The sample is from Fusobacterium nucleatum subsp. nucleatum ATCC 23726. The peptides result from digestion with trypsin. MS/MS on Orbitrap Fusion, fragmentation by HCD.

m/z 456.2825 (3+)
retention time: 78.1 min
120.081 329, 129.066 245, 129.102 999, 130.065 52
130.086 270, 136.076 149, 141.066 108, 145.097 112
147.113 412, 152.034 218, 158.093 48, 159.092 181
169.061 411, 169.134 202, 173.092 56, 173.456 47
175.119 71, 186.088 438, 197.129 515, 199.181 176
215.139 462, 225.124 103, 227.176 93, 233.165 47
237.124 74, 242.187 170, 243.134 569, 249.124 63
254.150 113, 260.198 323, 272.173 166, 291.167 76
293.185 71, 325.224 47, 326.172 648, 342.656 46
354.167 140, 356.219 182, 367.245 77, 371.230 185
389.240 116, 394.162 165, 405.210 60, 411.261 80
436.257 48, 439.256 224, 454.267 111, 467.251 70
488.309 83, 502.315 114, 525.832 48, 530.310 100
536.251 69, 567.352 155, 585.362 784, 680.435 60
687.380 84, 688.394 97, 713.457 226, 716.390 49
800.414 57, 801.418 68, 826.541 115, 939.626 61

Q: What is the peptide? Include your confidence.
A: GQIELLKPVEIK
Match confidence: near certain

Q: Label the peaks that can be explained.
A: 147.11 (y1 +K), 260.20 (y2 +I), 389.24 (y3 +E), 488.31 (y4 +V), 585.36 (y5 +P), 293.19 (y5 2+), 713.46 (y6 +K), 826.54 (y7 +L), 939.63 (y8 +L), 186.09 (b2 +GQ), 129.10 (y1-H2O), 130.09 (y1-NH3), 242.19 (y2-H2O), 371.23 (y3-H2O), 567.35 (y5-H2O), 525.83 (y9-H2O 2+), 169.06 (b2-NH3), 158.09 (a2), 325.22 (internal KPV), 326.17 (internal PVE), 356.22 (internal IEL), 439.26 (internal PVEI), 454.27 (internal KPVE)

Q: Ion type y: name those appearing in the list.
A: y1, y2, y3, y4, y5, y6, y7 and y8.

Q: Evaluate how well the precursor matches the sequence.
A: The theoretical m/z is 456.2817, which gives an error of +1.8 ppm.

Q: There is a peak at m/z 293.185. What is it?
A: m/z 293.185: y5 2+, the last 5 residues (PVEIK), charge 2+.